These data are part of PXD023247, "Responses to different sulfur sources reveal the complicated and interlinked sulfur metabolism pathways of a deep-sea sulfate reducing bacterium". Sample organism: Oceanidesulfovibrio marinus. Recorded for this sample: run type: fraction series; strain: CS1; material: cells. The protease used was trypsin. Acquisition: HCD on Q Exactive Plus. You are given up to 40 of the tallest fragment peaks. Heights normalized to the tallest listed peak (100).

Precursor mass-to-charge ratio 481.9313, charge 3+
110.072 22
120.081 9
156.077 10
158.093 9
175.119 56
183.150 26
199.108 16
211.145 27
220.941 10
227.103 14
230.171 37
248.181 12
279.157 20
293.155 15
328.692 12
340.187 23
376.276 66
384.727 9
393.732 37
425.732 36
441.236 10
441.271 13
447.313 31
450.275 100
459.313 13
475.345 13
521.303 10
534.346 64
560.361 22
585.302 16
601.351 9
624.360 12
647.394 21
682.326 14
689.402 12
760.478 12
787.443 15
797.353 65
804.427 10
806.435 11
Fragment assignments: 376.276 is y1+ +K(tmt) | 447.313 is y2+ +A | 534.346 is y3+ +S | 682.326 is b4+ | 797.353 is b5+ +D | 230.171 is cleaved tag
Suggested sequence: (tmt)-SYSDDISAK(tmt)
Reliability: almost certain
Modified residues: a TMT 6/10/11-plex tag on the N-terminus and a TMT 6/10/11-plex tag on K9 | Elemental formula: C57[13C]8H104N12[15N]2O22 | Calculated monoisotopic mass: 1442.7659 Da | Error: +4.3 ppm | Matched intensity: 30% | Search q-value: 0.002 | Order not shown by the fragments: S1-D4